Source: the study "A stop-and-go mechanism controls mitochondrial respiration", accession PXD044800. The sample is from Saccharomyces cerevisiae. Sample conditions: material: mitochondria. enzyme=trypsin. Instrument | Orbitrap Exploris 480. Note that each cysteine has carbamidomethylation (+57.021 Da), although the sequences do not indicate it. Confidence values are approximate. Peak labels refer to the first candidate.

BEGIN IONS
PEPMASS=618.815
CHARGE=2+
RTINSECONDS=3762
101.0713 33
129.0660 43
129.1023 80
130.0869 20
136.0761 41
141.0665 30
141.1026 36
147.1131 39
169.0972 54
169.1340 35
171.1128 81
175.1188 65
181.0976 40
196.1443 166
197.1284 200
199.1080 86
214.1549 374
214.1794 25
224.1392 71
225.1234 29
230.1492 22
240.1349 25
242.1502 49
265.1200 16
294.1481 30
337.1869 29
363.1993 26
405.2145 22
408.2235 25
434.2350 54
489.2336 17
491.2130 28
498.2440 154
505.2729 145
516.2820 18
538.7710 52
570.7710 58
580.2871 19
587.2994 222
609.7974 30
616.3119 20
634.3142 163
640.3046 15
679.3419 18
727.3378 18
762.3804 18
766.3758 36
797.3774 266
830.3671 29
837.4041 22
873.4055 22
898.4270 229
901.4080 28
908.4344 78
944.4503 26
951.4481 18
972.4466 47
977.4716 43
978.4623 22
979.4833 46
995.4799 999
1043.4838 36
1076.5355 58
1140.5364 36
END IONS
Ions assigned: {"175.1188": "y1+ +R", "363.1993": "y3+ +ST", "434.2350": "y4+ +A", "505.2729": "y5+ +A", "634.3142": "y6+ +E", "797.3774": "y7+ +Y", "898.4270": "y8+ +T", "995.4799": "y9+ +P", "498.2440": "y9++", "242.1502": "b2+ +QL", "977.4716": "y9-H2O+", "978.4623": "y9-NH3+", "489.2336": "y9-H2O++", "224.1392": "b2-H2O+", "225.1234": "b2-NH3+", "101.0713": "a1+", "214.1549": "a2+", "171.1128": "int. PT-CO", "181.0976": "int. PT-H2O", "199.1080": "int. PT", "265.1200": "int. TY", "491.2130": "int. PTYE", "136.0761": "Y immonium"}
Best match: QLPTYEAASTR
Est. probability: 0.99
Calculated monoisotopic mass: 1235.6146 Da
Matched intensity: 62%
Bonds covered: 8 of 10
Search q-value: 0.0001
Protein: Carnitine O-acetyltransferase, mitochondrial (CAT2, P32796)
Location: 490-500
Precursor neutral mass: 1235.615 Da